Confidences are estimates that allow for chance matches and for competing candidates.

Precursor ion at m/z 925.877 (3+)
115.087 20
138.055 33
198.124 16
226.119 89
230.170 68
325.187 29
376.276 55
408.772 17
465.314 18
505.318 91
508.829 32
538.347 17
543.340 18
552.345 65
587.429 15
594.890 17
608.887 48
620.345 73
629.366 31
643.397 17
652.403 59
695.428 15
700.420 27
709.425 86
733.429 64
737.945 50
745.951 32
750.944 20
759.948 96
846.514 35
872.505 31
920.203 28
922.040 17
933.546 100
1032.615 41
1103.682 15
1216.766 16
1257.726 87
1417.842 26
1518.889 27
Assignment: (+229.16)-K(+229.16)TQLSSLSNTPQVSLLDEK(+229.16) (confidence 0.99)
Mods: a TMT 6/10/11-plex tag on the N-terminus, a TMT 6/10/11-plex tag on K1 and a TMT 6/10/11-plex tag on K19; Calculated mass: 2774.5998 Da; Bonds covered: 16 of 18; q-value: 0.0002; Protein: Complement factor I (CFI, A0A8I3Q318); Residues: 31-49; Measured neutral mass: 2774.609 Da; Order not fixed by the main ion series: T2-Q3, P11-Q12
Peaks accounted for:
y6	933.546
b10++	759.948
y2	505.318
int PQ	226.119
y9	1257.726
b9++	709.425
y3	620.345
cleaved tag	230.170
b6++	552.345
y4	733.429
b8++	652.403
y1	376.276
b7++	608.887
y7	1032.615
y5	846.514
b5++	508.829
y9++	629.366
b12++	872.505
int PQV	325.187
precursor-NH3+++	920.203
b9-H2O++	700.420
b10	1518.889
b9	1417.842
b10-H2O++	750.944
b4++	465.314
b6-H2O++	543.340
b3++	408.772
b8-H2O++	643.397
b13++	922.040
int PQ-CO	198.124
b7	1216.766
b1	587.429
b6	1103.682

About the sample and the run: Taxon: Canis lupus. Serum proteins reduced, alkylated, acetone precipitated, trypsin digested, TMT six-plex labeled, combined with internal standard pool; nanoLC C18 120 min gradient, Q Exactive Plus DDA Top8. Sample conditions: material: serum. Digestion was done with trypsin.